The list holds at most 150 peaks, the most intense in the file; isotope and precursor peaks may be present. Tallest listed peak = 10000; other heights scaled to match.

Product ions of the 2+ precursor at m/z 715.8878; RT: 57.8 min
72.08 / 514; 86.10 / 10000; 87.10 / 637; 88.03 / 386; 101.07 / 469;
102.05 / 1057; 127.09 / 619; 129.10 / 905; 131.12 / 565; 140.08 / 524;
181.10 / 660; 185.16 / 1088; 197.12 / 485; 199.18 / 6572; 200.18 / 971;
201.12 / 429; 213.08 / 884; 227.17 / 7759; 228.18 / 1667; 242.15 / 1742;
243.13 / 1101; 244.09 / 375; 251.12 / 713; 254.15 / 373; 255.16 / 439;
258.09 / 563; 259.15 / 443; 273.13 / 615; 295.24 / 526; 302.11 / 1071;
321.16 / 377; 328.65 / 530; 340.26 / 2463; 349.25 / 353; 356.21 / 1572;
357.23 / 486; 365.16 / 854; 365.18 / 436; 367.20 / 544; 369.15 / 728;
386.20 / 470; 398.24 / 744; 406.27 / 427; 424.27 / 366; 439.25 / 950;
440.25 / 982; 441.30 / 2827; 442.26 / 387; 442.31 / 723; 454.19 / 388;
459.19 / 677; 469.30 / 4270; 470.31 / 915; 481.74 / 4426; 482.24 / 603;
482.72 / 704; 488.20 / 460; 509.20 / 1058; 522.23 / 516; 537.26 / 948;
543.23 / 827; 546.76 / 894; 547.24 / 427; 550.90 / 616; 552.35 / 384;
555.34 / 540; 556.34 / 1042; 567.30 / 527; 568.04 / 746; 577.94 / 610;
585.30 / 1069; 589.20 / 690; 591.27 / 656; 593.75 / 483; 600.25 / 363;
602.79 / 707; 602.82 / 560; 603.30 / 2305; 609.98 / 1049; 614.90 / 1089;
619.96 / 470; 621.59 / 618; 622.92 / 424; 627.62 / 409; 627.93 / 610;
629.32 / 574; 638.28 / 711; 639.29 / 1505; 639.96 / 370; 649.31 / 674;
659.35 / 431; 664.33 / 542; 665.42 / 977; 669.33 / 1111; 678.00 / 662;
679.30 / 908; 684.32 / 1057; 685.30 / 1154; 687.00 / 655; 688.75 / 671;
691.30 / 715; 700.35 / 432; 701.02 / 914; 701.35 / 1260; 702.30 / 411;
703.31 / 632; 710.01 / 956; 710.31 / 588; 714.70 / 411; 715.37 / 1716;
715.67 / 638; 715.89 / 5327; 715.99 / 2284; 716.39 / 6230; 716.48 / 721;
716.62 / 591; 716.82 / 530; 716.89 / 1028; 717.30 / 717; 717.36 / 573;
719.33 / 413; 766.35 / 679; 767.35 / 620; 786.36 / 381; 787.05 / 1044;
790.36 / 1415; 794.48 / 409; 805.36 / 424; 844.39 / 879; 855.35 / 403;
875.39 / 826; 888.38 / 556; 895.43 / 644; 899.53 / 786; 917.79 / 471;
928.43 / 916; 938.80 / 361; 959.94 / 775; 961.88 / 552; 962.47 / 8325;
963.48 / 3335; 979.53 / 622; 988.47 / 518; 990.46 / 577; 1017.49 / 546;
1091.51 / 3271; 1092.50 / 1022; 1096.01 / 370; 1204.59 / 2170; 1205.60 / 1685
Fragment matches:
72.08 → V immonium
86.10 → L/I immonium
87.10 → L/I immonium+i
101.07 → Q immonium
102.05 → E immonium
199.18 → a2
200.18 → a2+i
227.17 → b2
228.18 → b2+i
243.13 → int. LE
321.16 → y2-NH3
340.26 → b3
469.30 → b4
481.74 → y9(2+)
482.24 → y9(2+)+i
537.26 → y10-H2O(2+)
602.79 → y11(2+)
638.28 → y6
659.35 → y12(2+)
665.42 → b6
715.89 → prec(2+)
716.39 → prec(2+)+i
766.35 → y7
767.35 → y7+i
962.47 → y9
963.48 → y9+i
979.53 → b9
1091.51 → y10
1204.59 → y11
1205.60 → y11+i
Candidate: LILEPVQGEGGYR [45%]; other [55%]
Observed mass: 1429.761 Da

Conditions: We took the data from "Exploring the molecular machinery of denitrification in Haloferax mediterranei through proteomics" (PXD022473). The sample was prepared from Haloferax mediterranei ATCC 33500. Cleaved with trypsin. Ion dissociation was performed by CID.